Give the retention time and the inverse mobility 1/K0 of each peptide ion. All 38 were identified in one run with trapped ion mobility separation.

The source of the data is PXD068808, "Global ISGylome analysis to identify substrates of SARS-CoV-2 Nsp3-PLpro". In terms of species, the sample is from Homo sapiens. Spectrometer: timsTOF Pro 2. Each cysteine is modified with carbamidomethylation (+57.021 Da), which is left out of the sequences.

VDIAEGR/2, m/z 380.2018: 20.1 min, 1/K0 0.712
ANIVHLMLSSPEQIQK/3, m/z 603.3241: 38.1 min, 1/K0 0.830
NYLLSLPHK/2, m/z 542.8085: 33.0 min, 1/K0 0.859
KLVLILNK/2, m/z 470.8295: 31.3 min, 1/K0 0.784
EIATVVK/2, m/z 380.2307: 22.7 min, 1/K0 0.711
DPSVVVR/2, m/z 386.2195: 22.4 min, 1/K0 0.712
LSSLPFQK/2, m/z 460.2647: 31.8 min, 1/K0 0.762
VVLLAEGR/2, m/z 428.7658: 29.1 min, 1/K0 0.761
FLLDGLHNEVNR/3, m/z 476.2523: 35.4 min, 1/K0 0.767
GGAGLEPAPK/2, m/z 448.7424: 19.7 min, 1/K0 0.731
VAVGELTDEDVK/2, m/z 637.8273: 29.5 min, 1/K0 0.869
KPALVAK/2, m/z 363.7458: 16.2 min, 1/K0 0.710
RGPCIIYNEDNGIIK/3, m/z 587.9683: 32.2 min, 1/K0 0.784
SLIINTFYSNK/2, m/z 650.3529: 38.6 min, 1/K0 0.913
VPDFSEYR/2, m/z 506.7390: 30.4 min, 1/K0 0.795
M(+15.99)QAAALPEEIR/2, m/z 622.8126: 29.9 min, 1/K0 0.909
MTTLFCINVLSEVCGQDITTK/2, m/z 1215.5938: 50.6 min, 1/K0 1.252
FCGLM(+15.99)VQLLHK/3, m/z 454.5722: 36.0 min, 1/K0 0.737
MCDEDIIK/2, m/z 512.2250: 26.9 min, 1/K0 0.808
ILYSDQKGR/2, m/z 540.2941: 21.0 min, 1/K0 0.818
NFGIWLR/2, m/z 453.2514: 41.7 min, 1/K0 0.765
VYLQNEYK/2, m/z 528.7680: 25.0 min, 1/K0 0.832
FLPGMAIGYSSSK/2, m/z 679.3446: 37.5 min, 1/K0 0.917
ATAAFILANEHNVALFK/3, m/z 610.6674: 41.3 min, 1/K0 0.844
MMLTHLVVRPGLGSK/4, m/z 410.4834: 33.4 min, 1/K0 0.756
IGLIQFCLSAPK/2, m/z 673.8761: 44.6 min, 1/K0 0.946
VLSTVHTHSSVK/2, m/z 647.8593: 15.9 min, 1/K0 0.912
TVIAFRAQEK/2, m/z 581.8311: 24.3 min, 1/K0 0.878
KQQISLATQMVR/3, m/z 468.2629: 28.6 min, 1/K0 0.752
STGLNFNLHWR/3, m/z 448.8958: 38.1 min, 1/K0 0.756
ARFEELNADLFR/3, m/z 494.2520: 37.6 min, 1/K0 0.754
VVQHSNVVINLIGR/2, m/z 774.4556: 35.3 min, 1/K0 1.005
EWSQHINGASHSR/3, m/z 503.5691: 18.7 min, 1/K0 0.749
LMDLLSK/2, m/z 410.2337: 29.9 min, 1/K0 0.738
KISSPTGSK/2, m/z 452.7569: 14.1 min, 1/K0 0.746
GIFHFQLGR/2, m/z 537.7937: 37.2 min, 1/K0 0.816
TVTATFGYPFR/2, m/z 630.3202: 38.8 min, 1/K0 0.869
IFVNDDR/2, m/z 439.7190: 23.7 min, 1/K0 0.741